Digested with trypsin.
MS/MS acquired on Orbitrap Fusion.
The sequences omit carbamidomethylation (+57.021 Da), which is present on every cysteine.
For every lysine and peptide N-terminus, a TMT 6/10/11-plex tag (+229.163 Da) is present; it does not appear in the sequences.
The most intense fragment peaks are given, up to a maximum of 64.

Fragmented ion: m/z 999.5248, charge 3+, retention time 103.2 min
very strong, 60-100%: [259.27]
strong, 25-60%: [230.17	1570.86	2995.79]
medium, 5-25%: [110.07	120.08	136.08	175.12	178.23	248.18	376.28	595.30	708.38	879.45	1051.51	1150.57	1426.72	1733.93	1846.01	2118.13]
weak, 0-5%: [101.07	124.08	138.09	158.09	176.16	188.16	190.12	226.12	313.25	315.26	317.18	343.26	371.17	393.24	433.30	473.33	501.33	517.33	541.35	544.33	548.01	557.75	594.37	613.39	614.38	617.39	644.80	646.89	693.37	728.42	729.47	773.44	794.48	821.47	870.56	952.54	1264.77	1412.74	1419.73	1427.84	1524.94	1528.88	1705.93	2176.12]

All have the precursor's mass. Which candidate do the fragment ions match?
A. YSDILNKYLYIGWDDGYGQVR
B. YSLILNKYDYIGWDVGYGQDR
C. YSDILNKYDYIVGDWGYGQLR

(C)
b and y ions matched in the spectrum: 8 for A, 2 for B and 16 for C.

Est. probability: 99%
Matched peaks:
- 101.07: imm Q
- 136.08: imm Y
- 158.09: y1-17
- 175.12: y1
- 230.17: tag ion
- 393.24: b1
- 595.30: b3
- 646.89: b7(2+)
- 693.37: y6
- 708.38: b4
- 728.42: b8(2+)
- 821.47: b5
- 879.45: y7
- 1051.51: y9
- 1150.57: y10
- 1426.72: y12
- 1570.86: b9
- 1705.93: a10
- 1733.93: b10
- 2118.13: b14
- 2176.12: y16